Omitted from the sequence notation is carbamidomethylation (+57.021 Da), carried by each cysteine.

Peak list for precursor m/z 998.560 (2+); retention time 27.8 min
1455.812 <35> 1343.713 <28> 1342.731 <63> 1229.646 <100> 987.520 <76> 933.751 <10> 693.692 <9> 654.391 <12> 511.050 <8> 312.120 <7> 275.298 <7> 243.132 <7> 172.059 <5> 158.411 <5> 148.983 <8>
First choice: LGLEQLIEISNQLEQLR, probability 90%
Elemental formula: C87H150N24O29 | Bonds covered: 4 of 16 | Order not shown by the fragments: L1-Q5, E8-I9, S10-R17
Assigned peaks:
1229.646 → y10
987.520 → y8
1342.731 → y11
1455.812 → y12
243.132 → internal LE

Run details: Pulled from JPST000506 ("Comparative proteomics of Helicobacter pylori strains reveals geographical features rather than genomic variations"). The sample: organism: Helicobacter pylori. The digesting enzyme was trypsin.